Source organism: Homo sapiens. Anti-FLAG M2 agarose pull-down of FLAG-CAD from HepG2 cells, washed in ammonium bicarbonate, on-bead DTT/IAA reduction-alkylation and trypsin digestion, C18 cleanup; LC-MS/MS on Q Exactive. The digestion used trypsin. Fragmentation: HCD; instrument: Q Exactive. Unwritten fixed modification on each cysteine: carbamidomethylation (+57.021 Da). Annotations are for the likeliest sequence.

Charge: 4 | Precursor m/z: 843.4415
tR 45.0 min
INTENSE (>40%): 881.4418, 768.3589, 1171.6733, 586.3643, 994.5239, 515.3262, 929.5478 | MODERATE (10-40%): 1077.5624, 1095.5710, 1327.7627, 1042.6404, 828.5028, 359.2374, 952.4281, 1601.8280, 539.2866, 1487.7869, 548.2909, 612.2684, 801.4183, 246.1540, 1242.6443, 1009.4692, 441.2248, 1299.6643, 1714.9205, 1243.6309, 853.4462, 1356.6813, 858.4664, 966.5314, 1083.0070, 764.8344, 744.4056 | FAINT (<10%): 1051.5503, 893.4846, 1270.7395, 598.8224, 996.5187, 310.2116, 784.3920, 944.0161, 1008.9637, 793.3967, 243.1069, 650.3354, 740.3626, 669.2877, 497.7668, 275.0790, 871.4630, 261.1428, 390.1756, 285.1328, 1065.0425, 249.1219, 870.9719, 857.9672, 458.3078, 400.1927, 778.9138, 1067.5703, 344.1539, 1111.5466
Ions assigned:
| m/z | ion |
|---|---|
| 246.1540 | y_2 |
| 359.2374 | y_3 |
| 458.3078 | y_4 |
| 515.3262 | y_5 |
| 586.3643 | y_6 |
| 828.5028 | y_7 |
| 929.5478 | y_8 |
| 1042.6404 | y_9 |
| 1171.6733 | y_10 |
| 1270.7395 | y_11 |
| 1327.7627 | y_12 |
| 1487.7869 | y_13 |
| 744.4056 | y_13++ |
| 1601.8280 | y_14 |
| 801.4183 | y_14++ |
| 1714.9205 | y_15 |
| 857.9672 | y_15++ |
| 893.4846 | y_16++ |
| 944.0161 | y_17++ |
| 1065.0425 | y_20++ |
| 400.1927 | b_3 |
| 612.2684 | b_5 |
| 669.2877 | b_6 |
| 768.3589 | b_7 |
| 881.4418 | b_8 |
| 441.2248 | b_8++ |
| 994.5239 | b_9 |
| 497.7668 | b_9++ |
| 1095.5710 | b_10 |
| 548.2909 | b_10++ |
| 1242.6443 | b_11 |
| 1299.6643 | b_12 |
| 650.3354 | b_12++ |
| 1356.6813 | b_13 |
| 793.3967 | b_15++ |
| 1077.5624 | b_10-H2O |
| 539.2866 | b_10-H2O++ |
| 784.3920 | b_15-H2O++ |
| 740.3626 | a_7 |
| 853.4462 | a_8 |
| 966.5314 | a_9 |
| 243.1069 | int. GGQ |
| 249.1219 | int. TF |
| 275.0790 | int. NC |
| 344.1539 | int. GGQT |
| 390.1756 | int. FGGQ |
| 858.4664 | y_15++ 13C |
Interpretation: NERPDGVLLTFGGQTALNCGVELTK(glut)AGVLAR - 70%